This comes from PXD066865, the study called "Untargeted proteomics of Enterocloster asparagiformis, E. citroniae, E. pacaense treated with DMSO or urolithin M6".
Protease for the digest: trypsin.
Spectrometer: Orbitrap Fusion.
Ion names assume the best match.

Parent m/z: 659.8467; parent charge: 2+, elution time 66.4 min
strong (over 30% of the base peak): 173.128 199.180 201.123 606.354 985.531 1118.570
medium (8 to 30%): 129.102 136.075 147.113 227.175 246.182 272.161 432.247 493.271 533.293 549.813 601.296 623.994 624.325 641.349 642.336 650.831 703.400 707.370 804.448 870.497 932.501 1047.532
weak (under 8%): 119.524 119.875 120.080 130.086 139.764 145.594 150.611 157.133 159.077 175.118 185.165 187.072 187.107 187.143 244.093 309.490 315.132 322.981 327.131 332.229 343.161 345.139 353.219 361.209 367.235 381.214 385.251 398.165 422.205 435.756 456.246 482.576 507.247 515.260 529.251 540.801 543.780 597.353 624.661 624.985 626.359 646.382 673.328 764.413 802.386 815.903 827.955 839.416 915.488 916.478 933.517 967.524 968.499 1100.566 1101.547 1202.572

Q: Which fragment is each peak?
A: 147.113 (y(1) +K) | 246.182 (y(2) +V) | 361.209 (y(3) +D) | 432.247 (y(4) +A) | 533.293 (y(5) +T) | 646.382 (y(6) +L) | 703.400 (y(7) +G) | 804.448 (y(8) +T) | 932.501 (y(9) +Q) | 1047.532 (y(10) +D) | 1118.570 (y(11) +A) | 201.123 (b(2) +TV) | 272.161 (b(3) +A) | 129.102 (y(1)-H2O) | 130.086 (y(1)-NH3) | 915.488 (y(9)-NH3) | 515.260 (y(10)-H2O++) | 1100.566 (y(11)-H2O) | 1101.547 (y(11)-NH3) | 173.128 (a(2)) | 159.077 (internal-TG) | 187.072 (internal-AD) | 244.093 (internal-DQ) | 315.132 (internal-ADQ) | 327.131 (internal-DQT-H2O) | 345.139 (internal-DQT)

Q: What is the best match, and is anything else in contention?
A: TVADQTGLTADVK (prob. 0.99)

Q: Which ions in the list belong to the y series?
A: y1, y2, y3, y4, y5, y6, y7, y8, y9, y10 and y11.

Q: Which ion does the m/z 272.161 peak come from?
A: At m/z 272.161 the ion is b(3), which denotes the first 3 residues (TVA), charge 1+.